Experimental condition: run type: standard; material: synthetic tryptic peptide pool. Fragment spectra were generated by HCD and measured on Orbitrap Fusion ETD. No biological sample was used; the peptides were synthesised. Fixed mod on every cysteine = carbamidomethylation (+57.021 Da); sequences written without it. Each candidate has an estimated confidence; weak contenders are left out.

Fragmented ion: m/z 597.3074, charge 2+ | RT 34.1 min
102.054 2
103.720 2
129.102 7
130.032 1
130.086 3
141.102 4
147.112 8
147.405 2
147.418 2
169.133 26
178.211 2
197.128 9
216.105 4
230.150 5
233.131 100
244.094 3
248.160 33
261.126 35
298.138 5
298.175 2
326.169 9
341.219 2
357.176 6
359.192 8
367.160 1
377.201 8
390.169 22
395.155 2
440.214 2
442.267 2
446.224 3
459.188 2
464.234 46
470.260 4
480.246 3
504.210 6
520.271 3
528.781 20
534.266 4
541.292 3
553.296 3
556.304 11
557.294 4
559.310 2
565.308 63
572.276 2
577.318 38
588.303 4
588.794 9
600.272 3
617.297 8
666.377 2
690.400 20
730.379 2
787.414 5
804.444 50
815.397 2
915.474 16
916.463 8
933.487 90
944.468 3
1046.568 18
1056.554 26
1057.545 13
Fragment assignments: immonium E at 102.054, y1-H2O at 129.102, y1-NH3 at 130.086, y1 at 147.112, b2-CH4SO at 197.128, y2-H2O at 230.150, a2 at 233.131, int. EN at 244.094, y2 at 248.160, b2 at 261.126, b3-CH4SO at 326.169, int. NLL at 341.219, int. LEN at 357.176, y3-H2O at 359.192, y3 at 377.201, b3 at 390.169, b4-CH4SO at 440.214, y4-H2O at 446.224, y4 at 464.234, int. LENL at 470.260, b4 at 504.210, b5-CH4SO at 553.296, y5-H2O at 559.310, precursor-CH4SO²⁺ at 565.308, y5 at 577.318, precursor-H2O²⁺ at 588.303, precursor-NH3²⁺ at 588.794, b5-NH3 at 600.272, b5 at 617.297, b6-CH4SO at 666.377, y6 at 690.400, b6 at 730.379, y7-NH3 at 787.414, y7 at 804.444, y8-H2O at 915.474, y8-NH3 at 916.463, y8 at 933.487, y9 at 1046.568
Interpretation: M[+15.9949]LENLLSETK
Confidence: 99%
Mods: oxidation on M1; Chemical formula: C50H88N12O19S; Calculated monoisotopic mass: 1192.6009 Da; Precursor error: -0.6 ppm; Bond coverage: 9 of 9; Observed mass: 1192.600 Da